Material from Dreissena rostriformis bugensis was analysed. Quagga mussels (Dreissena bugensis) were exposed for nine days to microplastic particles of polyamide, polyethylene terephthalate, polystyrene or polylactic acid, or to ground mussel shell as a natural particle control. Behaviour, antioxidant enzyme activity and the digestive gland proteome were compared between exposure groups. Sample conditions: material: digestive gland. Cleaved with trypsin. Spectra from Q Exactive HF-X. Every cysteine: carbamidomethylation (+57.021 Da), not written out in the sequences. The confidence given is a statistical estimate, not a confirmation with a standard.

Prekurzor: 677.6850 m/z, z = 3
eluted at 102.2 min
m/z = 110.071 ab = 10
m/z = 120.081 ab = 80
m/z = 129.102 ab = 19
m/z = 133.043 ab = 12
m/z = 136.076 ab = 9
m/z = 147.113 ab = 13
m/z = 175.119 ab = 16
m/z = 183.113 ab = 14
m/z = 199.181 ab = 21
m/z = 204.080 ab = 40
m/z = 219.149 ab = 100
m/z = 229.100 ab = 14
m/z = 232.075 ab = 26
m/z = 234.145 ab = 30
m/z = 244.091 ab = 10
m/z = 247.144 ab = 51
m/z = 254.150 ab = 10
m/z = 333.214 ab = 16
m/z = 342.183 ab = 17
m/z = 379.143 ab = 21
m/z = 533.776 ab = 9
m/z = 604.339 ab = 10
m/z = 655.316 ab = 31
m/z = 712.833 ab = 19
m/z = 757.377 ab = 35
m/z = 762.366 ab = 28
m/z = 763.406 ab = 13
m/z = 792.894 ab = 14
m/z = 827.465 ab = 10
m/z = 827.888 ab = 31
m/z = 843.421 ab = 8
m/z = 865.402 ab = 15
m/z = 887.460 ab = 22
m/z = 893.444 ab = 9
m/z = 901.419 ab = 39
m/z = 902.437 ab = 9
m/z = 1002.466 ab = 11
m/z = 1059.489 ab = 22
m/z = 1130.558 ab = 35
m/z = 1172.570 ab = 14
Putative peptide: FVVTAPMLLGHECSGVVSK
Match probability: 99%
Alternatives: none in contention
Elemental formula: C90H147N23O26S2 | Error: +0.1 ppm | Backbone bonds with an ion: 11 of 18 | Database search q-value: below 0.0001 | Protein match: Sorbitol dehydrogenase (DPMN_051094, A0A9D4HMZ2) | Protein positions: 23-41
Matched peaks: 219.15 = a2; 120.08 = F immonium; 247.14 = b2; 757.38 = y14^2; 234.15 = y2; 1059.49 = y10; 129.10 = y1-H2O; 342.18 = int(PML); 333.21 = y3; 865.40 = y8; 229.10 = int(PM); 1172.57 = y11; 792.89 = y15^2; 147.11 = y1; 133.04 = C(cam) immonium; 1002.47 = y9; 110.07 = H immonium; 843.42 = y16^2